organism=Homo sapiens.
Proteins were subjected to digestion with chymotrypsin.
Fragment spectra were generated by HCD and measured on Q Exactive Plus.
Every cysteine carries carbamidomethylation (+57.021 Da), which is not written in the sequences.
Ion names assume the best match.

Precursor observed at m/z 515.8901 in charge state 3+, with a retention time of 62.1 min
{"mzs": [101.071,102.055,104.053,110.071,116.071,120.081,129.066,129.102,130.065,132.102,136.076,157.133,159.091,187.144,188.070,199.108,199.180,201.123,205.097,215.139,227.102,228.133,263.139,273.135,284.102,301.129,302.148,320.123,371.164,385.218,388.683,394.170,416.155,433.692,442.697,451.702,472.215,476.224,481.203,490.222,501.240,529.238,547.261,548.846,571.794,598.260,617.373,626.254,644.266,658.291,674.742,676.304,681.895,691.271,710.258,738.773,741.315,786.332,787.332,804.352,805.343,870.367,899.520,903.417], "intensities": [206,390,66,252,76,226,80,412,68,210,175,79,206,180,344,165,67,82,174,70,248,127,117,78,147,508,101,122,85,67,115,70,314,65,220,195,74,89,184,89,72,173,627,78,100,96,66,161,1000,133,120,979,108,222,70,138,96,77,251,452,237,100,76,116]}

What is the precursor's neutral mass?
First m/z − 1.00728, then × 3: 1544.648 Da.

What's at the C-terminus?
The residue is tryptophan (W).

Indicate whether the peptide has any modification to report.
No reportable modification.

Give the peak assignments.
644.266 [b5], 676.304 [y5], 547.261 [y4], 301.129 [b2], 102.055 [immonium E], 416.155 [b3], 110.071 [immonium H], 787.332 [y6-H2O], 227.102 [internal-PE], 805.343 [y6], 442.697 [y7-H2O^2+], 159.091 [immonium W], 451.702 [y7^2+], 481.203 [internal-HDLD], 136.076 [immonium Y], 205.097 [y1], 529.238 [b4], 199.108 [internal-PE-CO], 626.254 [b5-H2O], 658.291 [y5-H2O], 320.123 [y2], 870.367 [b7], 741.315 [b6], 476.224 [y3], 371.164 [b6^2+], 273.135 [a2], 472.215 [internal-EARD], 394.170 [y6-H2O^2+]

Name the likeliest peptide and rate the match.
* YHDLDPEEARDW (prob. 99%)

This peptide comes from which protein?
Heat shock 70 kDa protein 12B (HSPA12B, Q96MM6), residues 126 to 137.